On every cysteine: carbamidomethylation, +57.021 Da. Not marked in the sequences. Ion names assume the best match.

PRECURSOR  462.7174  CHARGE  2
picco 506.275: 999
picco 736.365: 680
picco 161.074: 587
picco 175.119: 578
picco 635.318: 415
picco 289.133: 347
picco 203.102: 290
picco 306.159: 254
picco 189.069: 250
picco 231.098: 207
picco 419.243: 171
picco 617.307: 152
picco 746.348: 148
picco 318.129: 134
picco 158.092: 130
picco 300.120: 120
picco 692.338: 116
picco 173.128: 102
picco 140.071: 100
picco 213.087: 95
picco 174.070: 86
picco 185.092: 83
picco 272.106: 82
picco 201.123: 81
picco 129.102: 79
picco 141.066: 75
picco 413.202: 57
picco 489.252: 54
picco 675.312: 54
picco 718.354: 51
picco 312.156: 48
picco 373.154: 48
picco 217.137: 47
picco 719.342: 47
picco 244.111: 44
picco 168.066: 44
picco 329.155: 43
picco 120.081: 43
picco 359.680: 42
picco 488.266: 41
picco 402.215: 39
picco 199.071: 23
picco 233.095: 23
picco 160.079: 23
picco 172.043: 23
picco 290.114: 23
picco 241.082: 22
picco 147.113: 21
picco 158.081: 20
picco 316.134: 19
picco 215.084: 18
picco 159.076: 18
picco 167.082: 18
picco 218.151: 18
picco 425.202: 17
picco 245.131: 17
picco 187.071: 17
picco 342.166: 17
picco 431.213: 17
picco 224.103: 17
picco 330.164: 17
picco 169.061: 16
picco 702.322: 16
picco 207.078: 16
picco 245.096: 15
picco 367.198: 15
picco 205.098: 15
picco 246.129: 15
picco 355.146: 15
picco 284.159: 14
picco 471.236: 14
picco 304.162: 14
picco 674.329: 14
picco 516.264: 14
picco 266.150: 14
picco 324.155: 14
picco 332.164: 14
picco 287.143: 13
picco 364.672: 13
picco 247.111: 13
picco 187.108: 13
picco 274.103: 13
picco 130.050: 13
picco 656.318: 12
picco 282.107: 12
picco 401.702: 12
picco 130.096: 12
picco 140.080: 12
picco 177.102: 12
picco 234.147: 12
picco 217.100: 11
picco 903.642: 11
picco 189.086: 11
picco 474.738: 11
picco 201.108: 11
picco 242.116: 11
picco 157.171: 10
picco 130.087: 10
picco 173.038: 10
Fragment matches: 175.12 = y1, 306.16 = y2, 419.24 = y3, 506.28 = y4, 635.32 = y5, 736.37 = y6, 189.07 = b2, 290.11 = b3, 158.09 = y1-NH3, 289.13 = y2-NH3, 402.22 = y3-NH3, 488.27 = y4-H2O, 489.25 = y4-NH3, 245.13 = y4-NH3^2+, 617.31 = y5-H2O, 718.35 = y6-H2O, 719.34 = y6-NH3, 359.68 = y6-H2O^2+, 425.20 = y7-H2O^2+, 272.11 = b3-H2O, 161.07 = a2, 173.13 = internal SI-CO, 201.12 = internal SI, 203.10 = internal TE-CO, 205.10 = internal MT-CO, 213.09 = internal TE-H2O, 215.08 = internal MT-H2O, 231.10 = internal TE, 233.10 = internal MT, 300.12 = internal TES-H2O, 312.16 = internal ESI-H2O, 318.13 = internal TES, 330.16 = internal ESI, 332.16 = internal SIM, 431.21 = internal TESI
Suggested sequence: GMTESIMR
Certainty: almost certain
PTMs: none; Formula: C36H65N11O13S2; Cleavages seen: 6 of 7; Organism: Treponema denticola

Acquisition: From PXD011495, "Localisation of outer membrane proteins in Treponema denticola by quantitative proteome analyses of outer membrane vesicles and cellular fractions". The sample comes from Treponema denticola ATCC 35405. Experimental condition: strain: ATCC 35405. Proteolysis: trypsin. Acquisition was done on Q Exactive.